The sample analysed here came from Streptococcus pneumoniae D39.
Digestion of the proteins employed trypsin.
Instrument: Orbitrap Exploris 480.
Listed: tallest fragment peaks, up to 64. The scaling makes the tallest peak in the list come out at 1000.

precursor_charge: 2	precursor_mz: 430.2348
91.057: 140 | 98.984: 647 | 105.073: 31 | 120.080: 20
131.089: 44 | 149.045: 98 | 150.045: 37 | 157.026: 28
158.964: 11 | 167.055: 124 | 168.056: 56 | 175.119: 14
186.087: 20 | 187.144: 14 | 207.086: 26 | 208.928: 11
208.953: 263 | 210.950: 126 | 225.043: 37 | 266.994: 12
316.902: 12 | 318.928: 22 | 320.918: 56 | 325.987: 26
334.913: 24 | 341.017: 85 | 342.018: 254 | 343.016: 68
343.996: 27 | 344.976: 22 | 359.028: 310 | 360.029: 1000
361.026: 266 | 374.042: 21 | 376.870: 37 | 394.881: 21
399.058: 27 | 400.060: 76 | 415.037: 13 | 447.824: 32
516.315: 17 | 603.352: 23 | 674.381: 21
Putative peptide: ANASLLDR, probable, 90%
Mass error: -1.0 ppm; Explained intensity: 2%; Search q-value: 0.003; Protein match: Ribosome-recycling factor (frr, Q04KY0); Protein positions: 32-39; Species: Streptococcus pneumoniae
Annotation:
91.057: 140 (?) | 98.984: 647 (?) | 105.073: 31 (?) | 120.080: 20 (?)
131.089: 44 (?) | 149.045: 98 (?) | 150.045: 37 (?) | 157.026: 28 (?)
158.964: 11 (?) | 167.055: 124 (?) | 168.056: 56 (?) | 175.119: 14 (y1)
186.087: 20 (b2) | 187.144: 14 (?) | 207.086: 26 (?) | 208.928: 11 (?)
208.953: 263 (?) | 210.950: 126 (?) | 225.043: 37 (?) | 266.994: 12 (?)
316.902: 12 (?) | 318.928: 22 (?) | 320.918: 56 (?) | 325.987: 26 (?)
334.913: 24 (?) | 341.017: 85 (?) | 342.018: 254 (?) | 343.016: 68 (?)
343.996: 27 (?) | 344.976: 22 (?) | 359.028: 310 (?) | 360.029: 1000 (?)
361.026: 266 (?) | 374.042: 21 (?) | 376.870: 37 (?) | 394.881: 21 (?)
399.058: 27 (?) | 400.060: 76 (?) | 415.037: 13 (?) | 447.824: 32 (?)
516.315: 17 (y4) | 603.352: 23 (y5) | 674.381: 21 (y6)